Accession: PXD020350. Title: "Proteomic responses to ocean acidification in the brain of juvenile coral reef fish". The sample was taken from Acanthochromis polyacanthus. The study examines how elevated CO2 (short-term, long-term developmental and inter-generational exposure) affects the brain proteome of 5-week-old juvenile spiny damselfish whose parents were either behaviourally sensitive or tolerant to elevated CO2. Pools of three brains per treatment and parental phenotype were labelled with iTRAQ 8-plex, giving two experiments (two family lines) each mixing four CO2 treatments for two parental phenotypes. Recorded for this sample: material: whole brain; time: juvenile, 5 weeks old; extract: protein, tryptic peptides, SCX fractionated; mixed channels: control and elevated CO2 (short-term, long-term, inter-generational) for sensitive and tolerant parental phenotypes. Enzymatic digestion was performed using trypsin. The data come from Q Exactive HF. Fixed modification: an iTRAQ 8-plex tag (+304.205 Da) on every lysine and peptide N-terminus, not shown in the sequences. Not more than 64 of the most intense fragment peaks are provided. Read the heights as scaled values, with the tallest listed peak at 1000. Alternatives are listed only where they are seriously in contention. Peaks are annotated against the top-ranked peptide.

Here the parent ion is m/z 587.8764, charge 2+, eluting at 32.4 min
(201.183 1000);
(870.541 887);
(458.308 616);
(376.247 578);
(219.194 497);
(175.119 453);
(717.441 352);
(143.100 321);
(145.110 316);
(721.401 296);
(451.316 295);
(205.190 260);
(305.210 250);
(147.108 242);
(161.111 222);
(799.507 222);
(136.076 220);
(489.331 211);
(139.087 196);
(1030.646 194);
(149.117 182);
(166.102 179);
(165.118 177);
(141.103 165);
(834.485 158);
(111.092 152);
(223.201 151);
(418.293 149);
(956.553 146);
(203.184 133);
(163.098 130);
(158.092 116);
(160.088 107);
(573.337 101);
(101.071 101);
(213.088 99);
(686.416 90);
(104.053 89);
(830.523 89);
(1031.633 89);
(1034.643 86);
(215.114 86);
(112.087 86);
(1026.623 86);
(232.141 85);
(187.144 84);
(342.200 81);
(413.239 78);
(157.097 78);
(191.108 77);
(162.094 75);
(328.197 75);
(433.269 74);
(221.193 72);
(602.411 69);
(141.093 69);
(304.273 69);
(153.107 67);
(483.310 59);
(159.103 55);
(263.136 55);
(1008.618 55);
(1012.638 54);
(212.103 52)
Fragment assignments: y1 at 175.119, y2 at 232.141, y4 at 458.308, y5 at 573.337, y6 at 686.416, y7 at 799.507, b1 at 376.247, b2 at 489.331, b3 at 602.411, b4 at 717.441, b5 at 830.523, y1-NH3 at 158.092, y2-NH3 at 215.114, y3-NH3 at 328.197, internal-LID at 342.200, R-NH3 immonium at 112.087, whole tag at 305.210
Candidate: ALIDLLGR
Estimated confidence: high
Also possible: ALIDILGR - very low
The sequence fits with Ile and with Leu.
Modifications: only the fixed ones
Elemental formula: C46[13C]7H95N14[15N]O14
Precursor mass error: -0.5 ppm